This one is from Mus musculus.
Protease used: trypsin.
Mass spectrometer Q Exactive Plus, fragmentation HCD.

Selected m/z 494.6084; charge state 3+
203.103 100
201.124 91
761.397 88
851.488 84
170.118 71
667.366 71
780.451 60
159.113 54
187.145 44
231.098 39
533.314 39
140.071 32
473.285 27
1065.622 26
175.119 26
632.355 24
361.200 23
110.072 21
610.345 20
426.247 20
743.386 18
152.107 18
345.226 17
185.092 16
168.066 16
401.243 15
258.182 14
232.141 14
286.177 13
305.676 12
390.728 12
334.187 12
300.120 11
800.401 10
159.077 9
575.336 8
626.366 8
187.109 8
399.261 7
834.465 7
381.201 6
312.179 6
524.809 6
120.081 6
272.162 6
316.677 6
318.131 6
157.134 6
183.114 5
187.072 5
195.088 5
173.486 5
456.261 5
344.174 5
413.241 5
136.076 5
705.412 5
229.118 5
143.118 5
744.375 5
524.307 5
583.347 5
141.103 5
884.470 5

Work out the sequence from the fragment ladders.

The neutral mass of the precursor (m/z 494.6084, 3+) is 1480.803 Da.

y series, reading in from the C-terminus, initial value water plus a proton (19.018):
y1 175.119: +156.101 = R
y2 232.141: +57.022 = G
y3 345.226: +113.085 = L/I
y4 473.285: +128.059 = Q
y5 610.345: +137.060 = H
y6 667.366: +57.021 = G
y7 780.451: +113.085 = L/I
y8 851.488: +71.037 = A
y? 1065.622: +214.134 = maybe L/I + T; order not shown
Subtracting the last y ion from MH+: 416.19 = a gap (residues unknown)

With a proton (1.007) as the starting point, the b ladder from the N-terminus reads:
b2 231.098: +230.091 = maybe E + T, or M + V; order not shown
b3 318.131: +87.033 = S

From b 318.131, y 1065.622 and the neutral mass: 99.06 = V

So far the sequence reads [gap 230.091]SV[gap 214.134]ALGHQLGR, with masses in place of the unread parts. L = Leu or Ile.

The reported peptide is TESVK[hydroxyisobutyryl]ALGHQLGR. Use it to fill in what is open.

The gap of 230.091 is TE, calculated 230.090.
The gap of 214.134 is K[hydroxyisobutyryl], calculated 214.132.
Whole peptide: calculated 1480.800 Da, measured 1480.803.

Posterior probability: 0.90
Fragment matches: y1 175.119, y2 232.141, y3 345.226, y4 473.285, y5 610.345, y5^2+ 305.676, y6 667.366, y6^2+ 334.187, y7 780.451, y7^2+ 390.728, y8 851.488, y8^2+ 426.247, y9 1065.622, y9^2+ 533.314, y11^2+ 626.366, b2 231.098, b3 318.131, y4-17 456.261, y8-17 834.465, b3-18 300.120, a2 203.103, internal-SV-28 159.113, internal-SV 187.109, internal-GH 195.088, internal-K[hydroxyisobutyryl]A-28 258.182, internal-K[hydroxyisobutyryl]A 286.177, internal-K[hydroxyisobutyryl]AL 399.261, internal-SVK[hydroxyisobutyryl] 401.243, imm(H) 110.072